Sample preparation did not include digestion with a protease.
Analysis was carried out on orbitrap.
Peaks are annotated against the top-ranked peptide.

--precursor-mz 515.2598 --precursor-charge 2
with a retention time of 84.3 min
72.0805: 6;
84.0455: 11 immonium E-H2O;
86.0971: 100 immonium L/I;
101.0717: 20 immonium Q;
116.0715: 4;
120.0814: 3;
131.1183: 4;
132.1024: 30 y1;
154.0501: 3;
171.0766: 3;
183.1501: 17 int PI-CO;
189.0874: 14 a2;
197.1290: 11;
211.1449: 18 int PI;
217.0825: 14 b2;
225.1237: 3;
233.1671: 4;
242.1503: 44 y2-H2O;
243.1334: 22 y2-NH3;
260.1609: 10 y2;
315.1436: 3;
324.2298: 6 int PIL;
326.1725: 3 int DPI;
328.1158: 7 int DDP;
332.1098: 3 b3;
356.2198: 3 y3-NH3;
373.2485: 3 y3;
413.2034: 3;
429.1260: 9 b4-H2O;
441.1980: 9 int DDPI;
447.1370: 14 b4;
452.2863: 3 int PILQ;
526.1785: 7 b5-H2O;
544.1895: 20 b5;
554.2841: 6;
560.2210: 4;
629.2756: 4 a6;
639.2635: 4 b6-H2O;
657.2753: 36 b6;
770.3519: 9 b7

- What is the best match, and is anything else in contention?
  SEDDPILQI
Assignment confidence: firm

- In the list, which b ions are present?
  b2, b3, b4, b5, b6 and b7.

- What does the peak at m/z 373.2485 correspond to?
  You are looking at y3 at m/z 373.2485, which corresponds to the last 3 residues (LQI), charge 1+.